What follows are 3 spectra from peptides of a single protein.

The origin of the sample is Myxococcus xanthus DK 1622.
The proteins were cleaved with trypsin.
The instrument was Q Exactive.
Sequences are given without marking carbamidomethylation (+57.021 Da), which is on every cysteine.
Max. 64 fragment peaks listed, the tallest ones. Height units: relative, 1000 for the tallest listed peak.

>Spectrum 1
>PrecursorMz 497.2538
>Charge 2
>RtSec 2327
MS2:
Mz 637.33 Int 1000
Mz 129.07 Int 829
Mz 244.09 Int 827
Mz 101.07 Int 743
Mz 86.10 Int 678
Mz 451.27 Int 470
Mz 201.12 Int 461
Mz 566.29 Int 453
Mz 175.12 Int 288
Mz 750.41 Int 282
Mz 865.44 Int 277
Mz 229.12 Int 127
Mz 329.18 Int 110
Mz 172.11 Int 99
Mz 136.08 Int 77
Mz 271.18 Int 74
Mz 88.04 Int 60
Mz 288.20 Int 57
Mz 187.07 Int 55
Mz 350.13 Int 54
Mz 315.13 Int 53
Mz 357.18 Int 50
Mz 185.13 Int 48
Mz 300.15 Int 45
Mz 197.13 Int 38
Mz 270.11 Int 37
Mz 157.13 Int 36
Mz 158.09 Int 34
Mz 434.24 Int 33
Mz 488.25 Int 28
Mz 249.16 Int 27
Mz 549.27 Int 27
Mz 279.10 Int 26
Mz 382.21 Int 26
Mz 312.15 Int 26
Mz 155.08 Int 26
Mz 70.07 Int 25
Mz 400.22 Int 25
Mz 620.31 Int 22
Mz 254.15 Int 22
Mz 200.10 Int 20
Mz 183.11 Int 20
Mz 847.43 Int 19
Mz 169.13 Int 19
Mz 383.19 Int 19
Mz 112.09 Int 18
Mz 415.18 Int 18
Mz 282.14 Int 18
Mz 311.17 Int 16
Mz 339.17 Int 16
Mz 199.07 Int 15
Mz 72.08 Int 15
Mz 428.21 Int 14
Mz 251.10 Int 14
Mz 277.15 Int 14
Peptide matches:
  GADLADYLR (0.99)
Ions assigned:
y5 637.33
b2 129.07
b3 244.09
a2 101.07
immonium L/I 86.10
y3 451.27
internal DL-28 201.12
y4 566.29
y1 175.12
y6 750.41
y7 865.44
internal DL 229.12
a4 329.18
immonium Y 136.08
y2-17 271.18
immonium D 88.04
y2 288.20
internal AD 187.07
internal ADY 350.13
b4 357.18
internal LA 185.13
internal ADL 300.15
internal LA-28 157.13
y1-17 158.09
y3-17 434.24
precursor-18^2 488.25
internal YL-28 249.16
y4-17 549.27
internal DY 279.10
a5 400.22
y5-17 620.31
y7-18 847.43
immonium R-17 112.09
internal DLAD 415.18
b4-18 339.17
b5 428.21
internal DY-28 251.10
internal YL 277.15

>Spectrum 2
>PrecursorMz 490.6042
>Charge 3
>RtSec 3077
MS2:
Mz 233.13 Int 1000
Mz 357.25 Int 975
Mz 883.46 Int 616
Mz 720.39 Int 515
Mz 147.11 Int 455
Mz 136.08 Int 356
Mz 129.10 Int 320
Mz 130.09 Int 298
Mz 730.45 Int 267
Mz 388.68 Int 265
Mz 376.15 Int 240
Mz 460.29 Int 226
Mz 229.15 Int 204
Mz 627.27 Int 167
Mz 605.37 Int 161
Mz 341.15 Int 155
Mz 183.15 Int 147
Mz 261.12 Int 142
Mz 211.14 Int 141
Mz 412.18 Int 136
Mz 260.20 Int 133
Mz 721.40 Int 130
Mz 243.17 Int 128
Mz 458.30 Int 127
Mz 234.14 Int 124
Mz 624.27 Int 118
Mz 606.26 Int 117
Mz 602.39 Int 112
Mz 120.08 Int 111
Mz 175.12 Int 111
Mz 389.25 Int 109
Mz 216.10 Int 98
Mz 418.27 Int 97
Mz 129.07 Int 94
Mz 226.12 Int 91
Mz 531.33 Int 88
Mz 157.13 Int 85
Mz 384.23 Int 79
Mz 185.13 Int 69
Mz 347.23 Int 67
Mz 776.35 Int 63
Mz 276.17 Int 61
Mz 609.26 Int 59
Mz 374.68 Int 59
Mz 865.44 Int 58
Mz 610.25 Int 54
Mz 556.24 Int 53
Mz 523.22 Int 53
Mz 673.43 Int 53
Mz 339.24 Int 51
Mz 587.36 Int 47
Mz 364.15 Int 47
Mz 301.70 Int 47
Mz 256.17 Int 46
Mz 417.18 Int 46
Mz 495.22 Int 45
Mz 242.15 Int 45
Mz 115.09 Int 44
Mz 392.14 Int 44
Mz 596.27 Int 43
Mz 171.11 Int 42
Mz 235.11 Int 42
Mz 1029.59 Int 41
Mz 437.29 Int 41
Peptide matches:
  TNPQDAIGALAALSK (0.99)
Ions assigned:
y1 147.11
y1-18 129.10
y1-17 130.09
y8 730.45
b6 627.27
y2 234.14
y6 602.39
b2 216.10
y4 418.27
y3 347.23
b6-18 609.26
b6-17 610.25
b5 556.24
y7 673.43
y6^2 301.70
y11 1029.59

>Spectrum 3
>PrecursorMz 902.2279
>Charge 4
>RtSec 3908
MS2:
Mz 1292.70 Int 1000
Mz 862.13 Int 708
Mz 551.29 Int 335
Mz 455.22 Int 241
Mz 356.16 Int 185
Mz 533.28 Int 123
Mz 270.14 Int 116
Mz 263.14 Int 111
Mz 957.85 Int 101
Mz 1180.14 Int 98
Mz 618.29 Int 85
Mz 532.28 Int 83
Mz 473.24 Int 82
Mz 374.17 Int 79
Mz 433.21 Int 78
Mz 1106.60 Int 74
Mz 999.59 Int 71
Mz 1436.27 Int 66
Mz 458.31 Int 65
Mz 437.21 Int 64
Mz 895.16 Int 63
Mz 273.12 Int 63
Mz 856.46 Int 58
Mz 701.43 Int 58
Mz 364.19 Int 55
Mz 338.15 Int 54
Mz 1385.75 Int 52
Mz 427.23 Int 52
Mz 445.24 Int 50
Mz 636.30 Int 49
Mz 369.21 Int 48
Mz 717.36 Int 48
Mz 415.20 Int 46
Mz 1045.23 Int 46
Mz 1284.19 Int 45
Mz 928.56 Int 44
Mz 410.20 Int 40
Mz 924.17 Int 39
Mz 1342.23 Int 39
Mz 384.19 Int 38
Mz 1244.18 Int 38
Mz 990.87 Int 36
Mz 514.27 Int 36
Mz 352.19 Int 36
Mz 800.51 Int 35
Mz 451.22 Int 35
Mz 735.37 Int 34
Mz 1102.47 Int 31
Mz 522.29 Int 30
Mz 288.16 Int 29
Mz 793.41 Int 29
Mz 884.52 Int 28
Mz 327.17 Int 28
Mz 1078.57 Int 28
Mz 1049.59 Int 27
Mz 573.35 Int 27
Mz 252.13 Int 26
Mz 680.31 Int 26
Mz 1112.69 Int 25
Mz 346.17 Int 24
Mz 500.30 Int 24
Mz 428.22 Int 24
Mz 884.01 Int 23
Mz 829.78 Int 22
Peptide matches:
  SGGATVYVTSVPQFNTTEQRGEALLAQVKDIVAR (0.99)
Ions assigned:
y23^2 1292.70
y23^3 862.13
b6-18 455.22
b5-18 356.16
internal VTS-18 270.14
internal VY 263.14
y26^3 957.85
y21^2 1180.14
b7-18 618.29
b6 473.24
b5 374.17
y20^2 1106.60
y9 999.59
y26^2 1436.27
y4 458.31
y24^3 895.16
b4 273.12
y6 701.43
internal TVY 364.19
y25^2 1385.75
a6 445.24
b7 636.30
b8-18 717.36
y28^3 1045.23
y23-17^2 1284.19
y8 928.56
y25^3 924.17
y24^2 1342.23
y22^2 1244.18
y27^3 990.87
y7 800.51
internal YVTS 451.22
b8 735.37
internal VTS 288.16
y16^2 13C 884.52
y19^2 1049.59
y10 1112.69
a5 346.17
y9^2 500.30
y16^2 884.01
y22^3 829.78

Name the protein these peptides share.
Lactonizing lipase (MXAN_5522, Q1D108).

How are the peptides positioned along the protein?
SGGATVYVTSVPQFNTTEQRGEALLAQVKDIVAR (73-106), GADLADYLR (147-155), TNPQDAIGALAALSK (186-200).

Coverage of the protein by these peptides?
Residue count: 58 covered of 319 total (18%).